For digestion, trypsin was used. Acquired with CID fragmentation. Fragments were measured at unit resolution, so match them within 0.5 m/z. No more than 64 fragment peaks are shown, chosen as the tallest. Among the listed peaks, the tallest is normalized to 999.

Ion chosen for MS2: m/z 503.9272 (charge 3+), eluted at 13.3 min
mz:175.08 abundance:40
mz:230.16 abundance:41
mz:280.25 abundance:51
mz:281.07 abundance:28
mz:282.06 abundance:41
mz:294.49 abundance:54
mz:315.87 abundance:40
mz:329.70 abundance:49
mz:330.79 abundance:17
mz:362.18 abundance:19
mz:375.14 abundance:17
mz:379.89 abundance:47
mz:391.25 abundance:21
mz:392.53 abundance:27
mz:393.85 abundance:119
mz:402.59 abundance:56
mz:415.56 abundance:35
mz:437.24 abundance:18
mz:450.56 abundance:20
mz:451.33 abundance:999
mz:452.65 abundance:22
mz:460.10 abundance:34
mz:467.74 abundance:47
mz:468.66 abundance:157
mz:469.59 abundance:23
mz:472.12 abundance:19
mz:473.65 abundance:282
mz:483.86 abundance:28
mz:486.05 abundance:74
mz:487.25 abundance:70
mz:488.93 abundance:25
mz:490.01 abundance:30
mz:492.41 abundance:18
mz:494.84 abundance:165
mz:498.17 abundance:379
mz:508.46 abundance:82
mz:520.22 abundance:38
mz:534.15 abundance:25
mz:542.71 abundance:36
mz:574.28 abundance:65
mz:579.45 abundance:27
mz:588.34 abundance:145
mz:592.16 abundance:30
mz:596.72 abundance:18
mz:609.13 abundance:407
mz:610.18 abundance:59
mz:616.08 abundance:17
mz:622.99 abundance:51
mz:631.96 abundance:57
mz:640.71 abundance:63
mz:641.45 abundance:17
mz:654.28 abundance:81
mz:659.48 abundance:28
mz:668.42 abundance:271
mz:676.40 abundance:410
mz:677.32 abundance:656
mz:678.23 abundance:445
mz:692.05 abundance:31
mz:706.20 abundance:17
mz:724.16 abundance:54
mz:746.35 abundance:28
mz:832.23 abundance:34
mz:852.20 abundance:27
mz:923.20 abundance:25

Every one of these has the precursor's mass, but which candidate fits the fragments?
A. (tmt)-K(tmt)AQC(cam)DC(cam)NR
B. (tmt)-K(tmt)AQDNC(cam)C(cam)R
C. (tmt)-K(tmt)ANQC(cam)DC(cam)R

(B)

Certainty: very strong, 99%
Assigned peaks: 175.08 = y1; 393.85 = b3++; 451.33 = b4++; 494.84 = y3; 498.17 = prec-H2O+++; 508.46 = b5++; 588.34 = b6++; 609.13 = y4; 610.18 = y4 isotope; 668.42 = b7++; 724.16 = y5; 852.20 = y6; 923.20 = y7